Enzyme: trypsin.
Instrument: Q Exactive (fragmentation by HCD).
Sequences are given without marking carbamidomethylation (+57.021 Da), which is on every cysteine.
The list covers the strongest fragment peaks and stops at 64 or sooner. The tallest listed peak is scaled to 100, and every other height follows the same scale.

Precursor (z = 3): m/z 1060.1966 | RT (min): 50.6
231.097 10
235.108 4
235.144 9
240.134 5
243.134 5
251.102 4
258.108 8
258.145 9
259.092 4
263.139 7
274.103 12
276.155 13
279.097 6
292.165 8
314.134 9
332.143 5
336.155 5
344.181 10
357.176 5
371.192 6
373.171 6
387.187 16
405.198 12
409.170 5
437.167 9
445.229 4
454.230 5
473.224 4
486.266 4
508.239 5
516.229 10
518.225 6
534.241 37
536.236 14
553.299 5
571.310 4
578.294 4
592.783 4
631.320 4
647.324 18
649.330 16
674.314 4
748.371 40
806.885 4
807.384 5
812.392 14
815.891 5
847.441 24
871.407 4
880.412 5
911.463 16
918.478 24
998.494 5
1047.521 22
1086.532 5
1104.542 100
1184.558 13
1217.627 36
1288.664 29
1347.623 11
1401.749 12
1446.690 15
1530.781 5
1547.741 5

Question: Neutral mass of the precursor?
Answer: Neutral mass = 3 × (m/z − 1.00728) = 3177.568 Da.

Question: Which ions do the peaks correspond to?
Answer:
internal TE: 231.097
internal AY: 235.108
internal YV-CO: 235.144
internal EL: 243.134
internal DY-CO: 251.102
internal GEA: 258.108
y2-H2O+: 258.145
internal EE: 259.092
internal YV: 263.139
internal SAD: 274.103
y2+: 276.155
internal DY: 279.097
b2+: 292.165
internal TTE-H2O: 314.134
internal TTE: 332.143
internal TAY: 336.155
internal TEL: 344.181
internal GEAV: 357.176
internal ALGE: 371.192
internal VSAD: 373.171
y3-H2O+: 387.187
y3+: 405.198
internal SADY: 437.167
internal TTEL: 445.229
internal TIEE: 473.224
y4-H2O+: 516.229
y4+: 534.241
b5+: 578.294
b11++: 592.783
b6-H2O+: 631.320
y5+: 647.324
b6+: 649.330
b12++: 674.314
y6+: 748.371
b7+: 812.392
b15-H2O++: 815.891
y7+: 847.441
b16-H2O++: 880.412
b8+: 911.463
y8+: 918.478
b9+: 998.494
y9+: 1047.521
y10-H2O+: 1086.532
y10+: 1104.542
b11+: 1184.558
y11+: 1217.627
y12+: 1288.664
b12+: 1347.623
y13+: 1401.749
b13+: 1446.690
y14+: 1530.781
b14+: 1547.741

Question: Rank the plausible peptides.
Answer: YKGQTAYVSADYVTTELALGEAVTIEEEK
Confidence: 99%

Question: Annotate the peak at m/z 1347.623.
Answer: You are looking at b12+ at m/z 1347.623, which corresponds to the first 12 residues (YKGQTAYVSADY), charge 1+.

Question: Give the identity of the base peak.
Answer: m/z 1104.542 is assigned as y10+, that is, the last 10 residues (GEAVTIEEEK), charge 1+.

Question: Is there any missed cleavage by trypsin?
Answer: 1 left uncut: after K2.

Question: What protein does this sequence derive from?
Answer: SH3 domain protein (sleB_3, C7G5R8), residues 301 to 329.